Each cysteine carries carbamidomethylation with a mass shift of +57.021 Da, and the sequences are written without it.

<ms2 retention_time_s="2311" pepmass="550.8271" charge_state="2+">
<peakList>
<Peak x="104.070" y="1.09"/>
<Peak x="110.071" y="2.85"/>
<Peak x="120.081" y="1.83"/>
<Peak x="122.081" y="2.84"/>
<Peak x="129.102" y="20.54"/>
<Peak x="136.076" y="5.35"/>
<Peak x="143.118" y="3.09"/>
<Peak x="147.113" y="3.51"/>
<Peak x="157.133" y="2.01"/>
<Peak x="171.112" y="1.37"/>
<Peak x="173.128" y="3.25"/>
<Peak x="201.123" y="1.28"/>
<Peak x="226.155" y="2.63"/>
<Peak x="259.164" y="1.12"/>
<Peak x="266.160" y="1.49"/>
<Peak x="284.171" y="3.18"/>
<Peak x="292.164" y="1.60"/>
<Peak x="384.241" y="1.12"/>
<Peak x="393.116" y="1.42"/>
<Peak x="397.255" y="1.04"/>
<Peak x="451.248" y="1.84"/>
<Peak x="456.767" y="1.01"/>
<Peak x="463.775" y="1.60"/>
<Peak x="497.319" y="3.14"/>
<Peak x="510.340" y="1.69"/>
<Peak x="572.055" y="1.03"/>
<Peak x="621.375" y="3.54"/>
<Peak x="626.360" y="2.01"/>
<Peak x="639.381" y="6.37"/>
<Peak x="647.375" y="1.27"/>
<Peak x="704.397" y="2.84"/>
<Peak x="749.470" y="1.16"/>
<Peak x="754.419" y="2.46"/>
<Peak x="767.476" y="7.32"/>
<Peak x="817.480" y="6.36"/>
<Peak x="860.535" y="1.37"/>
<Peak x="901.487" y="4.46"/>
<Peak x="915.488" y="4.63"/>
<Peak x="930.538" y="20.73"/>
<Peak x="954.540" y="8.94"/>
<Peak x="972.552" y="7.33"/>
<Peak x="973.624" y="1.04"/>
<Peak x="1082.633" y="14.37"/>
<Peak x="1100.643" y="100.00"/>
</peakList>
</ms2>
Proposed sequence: GLYKELLHK
Confidence in the match: very strong, 99%
Other possibilities: -
Elemental formula: C52H85N13O13 | Mass error: +0.6 ppm | From protein: Sodium-dependent phosphate transporter 1 (SLC20A1, Q8WUM9) | Taxon: Homo sapiens
Peak labels:
immonium H	110.071
y1-18	129.102
immonium Y	136.076
a2	143.118
y1	147.113
b2	171.112
y2-18	266.160
y2	284.171
y6^2	384.241
y3	397.255
y7-18^2	456.767
y4	510.340
y5-18	621.375
y5	639.381
b6	704.397
y6-18	749.470
y6	767.476
b7	817.480
y7	930.538
b8	954.540
parent	1100.643

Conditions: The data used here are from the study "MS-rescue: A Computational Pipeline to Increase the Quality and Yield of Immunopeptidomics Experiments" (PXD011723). The sample was taken from Homo sapiens. Detergent lysis, W6/32 anti-HLA class I immunoprecipitation, acid elution, reversed-phase prefractionation pooled into two fractions (odd/even), nano-UPLC-MS/MS on Orbitrap Fusion Lumos, unspecific cleavage, label-free. Sample details: strain: Jurkat; material: cells; health: T-cell acute lymphoblastic leukemia; treatment: lysis with Triton X-100; dose: 0.113% (w/v); detergent concentration: high relative to critical micelle concentration; extract: HLA class I immunoprecipitation (W6/32); fraction: pooled even fractions. There was no protease digestion in this experiment. Run on Orbitrap Fusion Lumos.